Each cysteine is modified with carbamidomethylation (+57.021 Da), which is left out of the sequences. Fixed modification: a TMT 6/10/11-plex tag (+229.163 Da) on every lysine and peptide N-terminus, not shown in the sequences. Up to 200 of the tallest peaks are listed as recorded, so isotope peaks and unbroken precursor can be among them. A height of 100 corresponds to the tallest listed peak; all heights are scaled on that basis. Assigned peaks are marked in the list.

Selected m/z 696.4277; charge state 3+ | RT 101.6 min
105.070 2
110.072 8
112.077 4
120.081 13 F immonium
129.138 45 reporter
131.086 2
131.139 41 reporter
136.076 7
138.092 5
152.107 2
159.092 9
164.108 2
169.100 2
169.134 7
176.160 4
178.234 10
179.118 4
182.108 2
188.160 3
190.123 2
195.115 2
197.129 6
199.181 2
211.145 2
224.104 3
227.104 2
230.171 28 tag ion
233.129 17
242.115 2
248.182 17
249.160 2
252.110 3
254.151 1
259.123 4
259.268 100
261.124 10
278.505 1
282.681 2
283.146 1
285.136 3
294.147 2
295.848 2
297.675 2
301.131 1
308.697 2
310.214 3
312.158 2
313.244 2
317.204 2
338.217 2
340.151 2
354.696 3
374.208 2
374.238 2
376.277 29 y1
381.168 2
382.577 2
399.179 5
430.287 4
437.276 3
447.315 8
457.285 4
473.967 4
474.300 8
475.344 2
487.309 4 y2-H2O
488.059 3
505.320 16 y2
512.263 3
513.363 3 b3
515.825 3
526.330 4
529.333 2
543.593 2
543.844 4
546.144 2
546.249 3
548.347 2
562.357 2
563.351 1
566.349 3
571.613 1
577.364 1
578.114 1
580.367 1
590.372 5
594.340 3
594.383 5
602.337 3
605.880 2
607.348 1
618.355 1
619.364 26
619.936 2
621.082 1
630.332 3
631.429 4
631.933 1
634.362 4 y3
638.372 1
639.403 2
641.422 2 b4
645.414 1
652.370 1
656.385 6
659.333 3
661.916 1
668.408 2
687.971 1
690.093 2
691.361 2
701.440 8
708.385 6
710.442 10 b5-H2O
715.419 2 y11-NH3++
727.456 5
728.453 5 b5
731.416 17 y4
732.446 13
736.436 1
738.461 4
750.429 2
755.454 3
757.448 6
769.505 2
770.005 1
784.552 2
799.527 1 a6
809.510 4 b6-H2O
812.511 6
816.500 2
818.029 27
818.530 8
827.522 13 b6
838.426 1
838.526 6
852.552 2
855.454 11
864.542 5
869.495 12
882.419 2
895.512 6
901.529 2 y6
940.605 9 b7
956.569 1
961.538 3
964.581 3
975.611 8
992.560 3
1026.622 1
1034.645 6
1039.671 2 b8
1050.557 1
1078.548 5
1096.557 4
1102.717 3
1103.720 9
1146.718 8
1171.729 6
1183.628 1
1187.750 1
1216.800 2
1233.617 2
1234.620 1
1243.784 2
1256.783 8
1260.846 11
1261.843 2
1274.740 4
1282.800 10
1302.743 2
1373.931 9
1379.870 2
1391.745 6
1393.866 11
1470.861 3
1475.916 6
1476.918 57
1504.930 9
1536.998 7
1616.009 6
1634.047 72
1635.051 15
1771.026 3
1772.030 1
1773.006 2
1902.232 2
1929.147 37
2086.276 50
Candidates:
1) LGIQSVIVFGIPEEK | probable, 90%
Mods: only the fixed ones | Molecular formula: C92[13C]8H165N19[15N]2O26 | Error: +8.1 ppm | Intensity explained: 20% | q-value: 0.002 | Source protein: Delta-aminolevulinic acid dehydratase (hemB, P30950) | Taxon: Bacillus subtilis | Precursor neutral mass: 2086.261 Da

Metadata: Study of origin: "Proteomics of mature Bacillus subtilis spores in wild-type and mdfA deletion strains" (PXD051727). The analysed material came from Bacillus subtilis PY79. Conditions of this sample: strain: PY79; material: mature spores; extract: high pH reversed-phase peptide fraction; fraction: 7. Proteolysis was carried out with trypsin. Data were collected on Orbitrap Fusion.